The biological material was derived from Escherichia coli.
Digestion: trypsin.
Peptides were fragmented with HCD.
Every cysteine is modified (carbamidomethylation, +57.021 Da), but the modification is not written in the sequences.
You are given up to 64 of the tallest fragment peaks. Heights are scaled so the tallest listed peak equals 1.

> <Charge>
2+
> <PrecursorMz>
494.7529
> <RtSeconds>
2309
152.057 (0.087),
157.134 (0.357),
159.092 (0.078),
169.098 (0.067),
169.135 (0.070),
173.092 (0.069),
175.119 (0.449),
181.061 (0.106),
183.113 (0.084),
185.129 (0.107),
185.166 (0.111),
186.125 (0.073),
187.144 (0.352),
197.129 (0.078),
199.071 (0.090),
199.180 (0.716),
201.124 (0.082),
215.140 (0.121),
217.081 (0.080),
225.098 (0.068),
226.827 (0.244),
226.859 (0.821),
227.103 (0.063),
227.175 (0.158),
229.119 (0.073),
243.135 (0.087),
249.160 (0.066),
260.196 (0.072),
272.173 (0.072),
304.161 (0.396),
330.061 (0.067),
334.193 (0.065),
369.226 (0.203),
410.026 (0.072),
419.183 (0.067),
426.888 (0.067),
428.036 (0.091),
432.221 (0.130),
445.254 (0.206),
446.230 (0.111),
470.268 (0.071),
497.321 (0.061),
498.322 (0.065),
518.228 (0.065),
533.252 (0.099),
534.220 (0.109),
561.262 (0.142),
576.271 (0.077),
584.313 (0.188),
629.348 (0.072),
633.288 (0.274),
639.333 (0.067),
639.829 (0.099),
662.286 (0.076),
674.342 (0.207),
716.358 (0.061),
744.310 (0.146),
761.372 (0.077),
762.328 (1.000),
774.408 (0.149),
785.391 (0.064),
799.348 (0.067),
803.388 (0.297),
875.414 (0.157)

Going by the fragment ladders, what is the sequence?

The neutral mass of the precursor (m/z 494.7529, 2+) is 987.491 Da.

y series, read from the C-terminus, beginning at water plus a proton (19.018):
y1 175.119: +156.101 = R
y2 304.161: +129.042 = E
y? 633.288: +329.127 = residues not identified by this step
y? 762.328: +129.040 = E
y? 875.414: +113.086 = L/I
Whole peptide (MH+) minus the last y ion: 113.08 = L/I

Putting the steps together: LLE(329.127 Da)ER. This is not a full sequence. I and L are not distinguished.

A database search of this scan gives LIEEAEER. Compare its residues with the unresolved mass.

- EAE: calculated 329.122, observed 329.127
Whole peptide: calculated 987.487 Da, measured 987.491.

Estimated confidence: confident, 98%
Peak identities: y1 175.119, a2 199.180, b2 227.175, y2 304.161, y5 633.288, y6-H2O 744.310, y6 762.328, y7 875.414